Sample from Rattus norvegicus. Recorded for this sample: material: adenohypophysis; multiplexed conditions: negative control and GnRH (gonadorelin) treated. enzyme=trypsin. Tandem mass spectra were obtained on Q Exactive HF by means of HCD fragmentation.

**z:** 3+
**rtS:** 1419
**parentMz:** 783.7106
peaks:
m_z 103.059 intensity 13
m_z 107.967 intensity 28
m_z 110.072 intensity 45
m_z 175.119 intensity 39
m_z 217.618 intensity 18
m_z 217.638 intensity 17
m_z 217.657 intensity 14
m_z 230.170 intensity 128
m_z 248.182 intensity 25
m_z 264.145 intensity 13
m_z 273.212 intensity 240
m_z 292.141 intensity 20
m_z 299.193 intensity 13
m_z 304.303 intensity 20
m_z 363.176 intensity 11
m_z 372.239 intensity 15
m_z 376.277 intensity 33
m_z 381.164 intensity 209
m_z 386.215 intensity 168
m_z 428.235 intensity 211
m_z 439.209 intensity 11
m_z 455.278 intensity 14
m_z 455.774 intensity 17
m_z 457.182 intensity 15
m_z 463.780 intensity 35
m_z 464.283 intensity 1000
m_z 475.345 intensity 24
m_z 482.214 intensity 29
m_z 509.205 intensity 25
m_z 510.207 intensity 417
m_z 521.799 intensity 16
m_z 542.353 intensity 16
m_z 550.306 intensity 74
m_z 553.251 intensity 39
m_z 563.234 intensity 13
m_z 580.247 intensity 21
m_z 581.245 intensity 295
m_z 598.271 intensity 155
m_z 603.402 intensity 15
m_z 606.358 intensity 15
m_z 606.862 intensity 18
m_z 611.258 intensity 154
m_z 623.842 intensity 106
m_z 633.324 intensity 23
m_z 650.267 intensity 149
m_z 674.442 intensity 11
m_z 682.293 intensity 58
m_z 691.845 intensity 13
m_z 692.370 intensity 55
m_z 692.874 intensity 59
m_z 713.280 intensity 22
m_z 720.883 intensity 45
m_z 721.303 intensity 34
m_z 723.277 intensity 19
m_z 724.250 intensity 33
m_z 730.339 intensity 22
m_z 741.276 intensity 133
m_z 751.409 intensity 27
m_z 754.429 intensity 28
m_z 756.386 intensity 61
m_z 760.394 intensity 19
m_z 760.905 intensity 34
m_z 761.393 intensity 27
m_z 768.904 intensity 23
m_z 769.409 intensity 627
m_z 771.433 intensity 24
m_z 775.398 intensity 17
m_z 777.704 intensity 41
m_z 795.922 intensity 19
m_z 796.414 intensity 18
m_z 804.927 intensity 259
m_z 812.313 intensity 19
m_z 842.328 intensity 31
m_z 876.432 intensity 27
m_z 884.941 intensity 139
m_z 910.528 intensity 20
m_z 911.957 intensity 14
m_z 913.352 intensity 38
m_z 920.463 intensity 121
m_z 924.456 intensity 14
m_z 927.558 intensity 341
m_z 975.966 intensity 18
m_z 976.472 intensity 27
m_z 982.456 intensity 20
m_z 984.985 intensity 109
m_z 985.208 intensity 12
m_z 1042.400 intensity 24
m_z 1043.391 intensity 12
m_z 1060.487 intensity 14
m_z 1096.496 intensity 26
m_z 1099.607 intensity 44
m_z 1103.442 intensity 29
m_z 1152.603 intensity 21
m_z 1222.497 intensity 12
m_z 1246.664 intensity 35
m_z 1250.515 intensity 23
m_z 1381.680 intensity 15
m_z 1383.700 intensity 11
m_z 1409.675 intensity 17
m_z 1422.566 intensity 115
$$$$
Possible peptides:
1. (tmt)-C(triox)EAC(cam)APGHFGDPSK(tmt)PGGR | very likely, 90%
Modifications: a TMT 6/10/11-plex tag on the N-terminus, trioxidation on C1, carbamidomethylation on C4 and a TMT 6/10/11-plex tag on K14; Monoisotopic mass: 2348.1043 Da; Bond coverage: 14 of 17
Fragment assignments: y1 = 175.119; y4 = 386.215; y5++ = 372.239; y7 = 927.558; y7++ = 464.283; y8++ = 521.799; y9 = 1099.607; y9++ = 550.306; y10++ = 623.842; y11++ = 692.370; y12++ = 720.883; y13++ = 769.409; y14++ = 804.927; y15++ = 884.941; y16++ = 920.463; y17++ = 984.985; b1 = 381.164; b2 = 510.207; b3 = 581.245; b4 = 741.276; b5 = 812.313; b8 = 1103.442; b9 = 1250.515; b11 = 1422.566; b14++ = 982.456; y7-NH3 = 910.528; y7-H2O++ = 455.278; y7-NH3++ = 455.774; y14-H2O++ = 795.922; y14-NH3++ = 796.414; y15-NH3++ = 876.432; y17-NH3++ = 976.472; b3-H2O = 563.234; a2 = 482.214; a3 = 553.251; a4 = 713.280; parent-H2O+++ = 777.704; internal-PGH = 292.141; internal-APGH = 363.176; internal-PGHF = 439.209; internal-HFGD = 457.182; internal-PSK(tmt) = 542.353; internal-PGHFGD = 611.258; immonium H = 110.072; tag ion = 230.170; y11++ isotope = 692.874